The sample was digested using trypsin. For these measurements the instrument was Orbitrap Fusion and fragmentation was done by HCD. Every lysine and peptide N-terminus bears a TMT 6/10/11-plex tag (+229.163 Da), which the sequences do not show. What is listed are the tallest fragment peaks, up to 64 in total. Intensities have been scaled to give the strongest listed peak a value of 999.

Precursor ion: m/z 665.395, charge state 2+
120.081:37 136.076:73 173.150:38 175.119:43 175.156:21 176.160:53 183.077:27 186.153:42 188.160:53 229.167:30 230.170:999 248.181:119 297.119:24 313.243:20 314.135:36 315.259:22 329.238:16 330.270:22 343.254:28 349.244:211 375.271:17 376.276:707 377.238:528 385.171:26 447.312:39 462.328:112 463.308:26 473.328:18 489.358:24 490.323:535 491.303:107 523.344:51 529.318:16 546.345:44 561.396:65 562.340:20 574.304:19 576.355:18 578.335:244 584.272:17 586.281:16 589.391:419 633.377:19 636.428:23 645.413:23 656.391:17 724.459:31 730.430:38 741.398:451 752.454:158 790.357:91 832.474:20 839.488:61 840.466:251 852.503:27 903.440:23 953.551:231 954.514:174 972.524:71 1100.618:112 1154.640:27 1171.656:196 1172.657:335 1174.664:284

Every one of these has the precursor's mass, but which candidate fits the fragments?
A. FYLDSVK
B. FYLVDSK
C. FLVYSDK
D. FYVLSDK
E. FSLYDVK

Answer: C

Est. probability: 0.99
Peaks accounted for:
230.170  whole tag
376.276  y1
490.323  b2
377.238  b1
741.398  y4
589.391  b3
840.466  y5
578.335  y3
953.551  y6
349.244  a1
954.514  b6
752.454  b4
462.328  a2
491.303  y2
136.076  imm(Y)
561.396  a3
839.488  b5
120.081  imm(F)
724.459  a4
656.391  precursor-H2O^2+